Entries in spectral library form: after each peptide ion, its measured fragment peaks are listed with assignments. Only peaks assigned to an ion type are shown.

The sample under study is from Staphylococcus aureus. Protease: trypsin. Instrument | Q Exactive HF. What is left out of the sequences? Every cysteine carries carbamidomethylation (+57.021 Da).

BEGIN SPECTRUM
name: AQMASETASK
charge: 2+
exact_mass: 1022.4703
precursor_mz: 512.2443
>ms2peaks
200.103; 100 <b2> / 129.103; 85 <y1-H2O> / 183.077; 65 <b2-NH3> / 147.113; 63 <y1> / 234.145; 47 <y2> /
84.081; 41 <imm. K-NH3> / 406.230; 28 <y4> / 130.087; 26 <y1-NH3> / 693.343; 25 <y7> / 824.384; 24 <y8> /
622.305; 21 <y6> / 305.182; 20 <y3> / 84.045; 14 <imm. E-H2O> / 101.071; 12 <imm. Q> / 102.055; 11 <imm. E>
END SPECTRUM
Probability: 0.99

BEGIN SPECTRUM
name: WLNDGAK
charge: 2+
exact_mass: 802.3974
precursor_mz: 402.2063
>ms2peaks
159.092; 100 <imm. W> / 275.172; 56 <y3> / 147.113; 42 <y1> / 129.103; 39 <y1-H2O> / 86.097; 38 <imm. L/I> /
84.081; 30 <imm. K-NH3> / 130.087; 27 <y1-NH3> / 88.040; 17 <imm. D> / 390.199; 16 <y4> / 504.242; 16 <y5> /
272.176; 15 <a2> / 218.150; 14 <y2> / 187.087; 13 <y4-NH3^2> / 617.325; 13 <y6> / 287.099; 13 <internal NDG> /
358.136; 7 <internal NDGA> / 487.214; 5 <y5-NH3> / 244.093; 4 <internal DGA>
END SPECTRUM
Probability: 0.99

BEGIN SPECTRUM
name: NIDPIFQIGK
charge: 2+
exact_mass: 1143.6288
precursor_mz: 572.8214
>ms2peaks
200.139; 100 <a2> / 86.097; 91 <imm. L/I> / 228.134; 20 <b2> / 276.134; 17 <internal FQ> / 486.271; 17 <internal PIFQ> /
592.345; 16 <y5> / 183.149; 16 <internal PI-CO> / 802.482; 14 <y7> / 211.108; 14 <b2-NH3> / 120.081; 14 <imm. F> /
129.102; 14 <y1-H2O> / 317.218; 13 <y3> / 211.144; 13 <internal PI> / 143.118; 13 <internal IG-CO> / 204.134; 13 <y2> /
326.171; 12 <internal IDP> / 88.040; 12 <imm. D> / 147.113; 11 <y1> / 171.113; 10 <internal IG> / 84.045; 10 <imm. Q-NH3> /
84.081; 9 <imm. K-NH3> / 201.124; 8 <internal ID-CO> / 101.071; 8 <imm. Q> / 428.249; 8 <y4-NH3> / 358.212; 7 <internal PIF> /
389.218; 7 <internal IFQ> / 473.240; 7 <internal DPIF> / 130.086; 6 <y1-NH3> / 87.056; 6 <a1> / 445.277; 6 <y4> /
599.355; 5 <internal PIFQI> / 229.118; 5 <internal ID> / 343.161; 5 <b3> / 917.511; 4 <y8> / 427.267; 4 <y4-H2O> /
213.087; 4 <internal DP> / 326.135; 4 <b3-NH3> / 705.428; 4 <y6> / 185.092; 3 <internal DP-CO>
END SPECTRUM
Probability: 0.99

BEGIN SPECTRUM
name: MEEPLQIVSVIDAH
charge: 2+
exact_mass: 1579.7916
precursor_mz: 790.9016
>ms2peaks
339.203; 100 <internal PLQ> / 110.072; 97 <imm. H> / 156.077; 87 <y1> / 261.091; 68 <b2> / 233.096; 57 <a2> /
227.114; 51 <y2> / 342.141; 40 <y3> / 641.326; 36 <y6> / 740.394; 32 <y7> / 455.225; 29 <y4> /
452.287; 29 <internal PLQI> / 853.475; 24 <y8> / 468.247; 15 <internal EPLQ> / 390.133; 13 <b3> / 964.516; 13 <y9-NH3> /
551.356; 11 <internal PLQIV> / 209.103; 11 <y2-H2O> / 554.293; 9 <y5>
END SPECTRUM
Probability: 0.99

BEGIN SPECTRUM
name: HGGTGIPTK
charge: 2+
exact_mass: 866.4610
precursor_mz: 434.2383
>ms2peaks
110.072; 100 <imm. H> / 70.066; 50 <imm. P> / 345.214; 39 <y3> / 523.263; 36 <b6> / 129.103; 35 <y1-H2O> /
147.113; 34 <y1> / 495.268; 27 <a6> / 84.081; 27 <imm. K-NH3> / 130.087; 25 <y1-NH3> / 410.179; 21 <b5> /
248.161; 20 <y2> / 195.088; 19 <b2> / 86.097; 15 <imm. L/I> / 171.113; 12 <internal GI> / 199.108; 11 <internal PT> /
392.168; 8 <b5-H2O> / 505.252; 7 <b6-H2O> / 327.203; 7 <y3-H2O> / 230.150; 6 <y2-H2O> / 167.093; 5 <a2> /
273.120; 5 <internal GGTG> / 234.099; 3 <b3-H2O> / 252.109; 3 <b3> / 181.097; 2 <internal PT-H2O> / 730.411; 2 <y8> /
335.147; 2 <b4-H2O> / 353.158; 2 <b4> / 382.185; 2 <a5> / 101.108; 2 <imm. K>
END SPECTRUM
Probability: 0.99